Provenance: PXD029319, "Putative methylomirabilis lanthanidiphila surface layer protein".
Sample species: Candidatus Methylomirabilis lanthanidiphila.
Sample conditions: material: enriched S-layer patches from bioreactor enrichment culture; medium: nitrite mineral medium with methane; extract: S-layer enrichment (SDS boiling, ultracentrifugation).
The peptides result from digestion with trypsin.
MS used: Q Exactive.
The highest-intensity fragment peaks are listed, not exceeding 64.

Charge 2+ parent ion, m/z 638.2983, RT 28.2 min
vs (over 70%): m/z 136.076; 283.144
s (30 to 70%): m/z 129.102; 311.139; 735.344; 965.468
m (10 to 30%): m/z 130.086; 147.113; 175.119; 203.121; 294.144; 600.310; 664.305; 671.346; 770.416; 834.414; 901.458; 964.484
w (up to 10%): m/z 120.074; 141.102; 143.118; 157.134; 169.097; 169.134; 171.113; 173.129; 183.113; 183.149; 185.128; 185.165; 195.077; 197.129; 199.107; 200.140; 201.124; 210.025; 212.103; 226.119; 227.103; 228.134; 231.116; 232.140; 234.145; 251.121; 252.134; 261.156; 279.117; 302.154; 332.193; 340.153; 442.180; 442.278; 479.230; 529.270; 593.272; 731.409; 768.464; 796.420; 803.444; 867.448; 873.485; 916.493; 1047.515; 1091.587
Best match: YFMVAANM(ox)ANK, very strong
Modifications: oxidation on M8
Calculated mass: 1274.5788 Da
Error: +2.6 ppm
Share of listed intensity explained: 67%
Bonds covered: 9 of 10
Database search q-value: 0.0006
Measured neutral mass: 1274.582 Da
Identified fragments:
m/z 147.113: y1
m/z 261.156: y2
m/z 332.193: y3
m/z 479.230: y4
m/z 593.272: y5
m/z 664.305: y6
m/z 735.344: y7
m/z 834.414: y8
m/z 311.139: b2
m/z 442.180: b3
m/z 129.102: y1-H2O
m/z 130.086: y1-NH3
m/z 529.270: y5-CH4SO
m/z 600.310: y6-CH4SO
m/z 671.346: y7-CH4SO
m/z 770.416: y8-CH4SO
m/z 901.458: y9-CH4SO
m/z 283.144: a2
m/z 143.118: int. VA-CO
m/z 171.113: int. VA
m/z 203.121: int. MV-CO
m/z 231.116: int. MV
m/z 251.121: int. FM-CO
m/z 279.117: int. FM
m/z 302.154: int. MVA
m/z 136.076: imm(Y)